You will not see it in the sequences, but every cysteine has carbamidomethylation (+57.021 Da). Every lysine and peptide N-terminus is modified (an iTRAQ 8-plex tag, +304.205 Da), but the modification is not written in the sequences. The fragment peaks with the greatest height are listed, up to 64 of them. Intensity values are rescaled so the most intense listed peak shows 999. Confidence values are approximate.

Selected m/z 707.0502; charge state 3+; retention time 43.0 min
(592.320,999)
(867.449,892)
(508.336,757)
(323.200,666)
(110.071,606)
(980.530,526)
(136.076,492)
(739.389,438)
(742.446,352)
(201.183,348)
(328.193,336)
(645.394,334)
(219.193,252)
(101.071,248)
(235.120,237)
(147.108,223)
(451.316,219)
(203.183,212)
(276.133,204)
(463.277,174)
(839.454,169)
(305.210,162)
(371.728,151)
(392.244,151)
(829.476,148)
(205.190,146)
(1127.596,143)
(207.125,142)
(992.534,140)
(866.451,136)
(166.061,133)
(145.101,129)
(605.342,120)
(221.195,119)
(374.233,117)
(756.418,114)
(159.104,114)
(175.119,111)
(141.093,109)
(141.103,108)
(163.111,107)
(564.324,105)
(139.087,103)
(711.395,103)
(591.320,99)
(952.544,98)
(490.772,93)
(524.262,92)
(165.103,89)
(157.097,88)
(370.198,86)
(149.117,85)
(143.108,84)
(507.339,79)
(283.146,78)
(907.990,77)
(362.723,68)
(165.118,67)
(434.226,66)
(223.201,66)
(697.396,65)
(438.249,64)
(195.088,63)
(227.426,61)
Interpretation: SAEFQLFYSPHGK, 0.99
Formula: C85[13C]14H147N23[15N]2O26; Calculated mass: 2118.1359 Da; Mass error: -3.4 ppm; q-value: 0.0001; Observed mass: 2118.129 Da; Order not shown by the fragments: none
Identified fragments:
(592.320,999) <b3>
(867.449,892) <b5>
(508.336,757) <y2>
(323.200,666) <y3 2+>
(110.071,606) <immonium H>
(980.530,526) <b6>
(136.076,492) <immonium Y>
(739.389,438) <b4>
(742.446,352) <y4>
(201.183,348) <n/a>
(328.193,336) <n/a>
(645.394,334) <y3>
(219.193,252) <n/a>
(101.071,248) <immonium Q>
(235.120,237) <internal PH>
(147.108,223) <n/a>
(451.316,219) <y1>
(203.183,212) <n/a>
(276.133,204) <internal FQ>
(463.277,174) <b2>
(839.454,169) <a5>
(305.210,162) <whole tag>
(371.728,151) <y4 2+>
(392.244,151) <b1>
(829.476,148) <y5>
(205.190,146) <n/a>
(1127.596,143) <b7>
(207.125,142) <internal PH-CO>
(992.534,140) <y6>
(866.451,136) <n/a>
(166.061,133) <n/a>
(145.101,129) <n/a>
(605.342,120) <n/a>
(221.195,119) <n/a>
(374.233,117) <n/a>
(756.418,114) <n/a>
(159.104,114) <n/a>
(175.119,111) <n/a>
(141.093,109) <n/a>
(141.103,108) <n/a>
(163.111,107) <n/a>
(564.324,105) <a3>
(139.087,103) <n/a>
(711.395,103) <a4>
(591.320,99) <n/a>
(952.544,98) <n/a>
(490.772,93) <n/a>
(524.262,92) <n/a>
(165.103,89) <n/a>
(157.097,88) <n/a>
(370.198,86) <n/a>
(149.117,85) <n/a>
(143.108,84) <n/a>
(507.339,79) <n/a>
(283.146,78) <n/a>
(907.990,77) <n/a>
(362.723,68) <n/a>
(165.118,67) <n/a>
(434.226,66) <n/a>
(223.201,66) <n/a>
(697.396,65) <n/a>
(438.249,64) <n/a>
(195.088,63) <internal HG>
(227.426,61) <n/a>

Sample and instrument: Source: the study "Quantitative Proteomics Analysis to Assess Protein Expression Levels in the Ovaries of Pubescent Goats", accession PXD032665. organism=Capra hircus. Sample conditions: strain: Anhui white goat; material: ovary; itraq mix: prepubertal and pubertal ovaries. Enzymatic digestion was performed using trypsin. MS used: Q Exactive HF.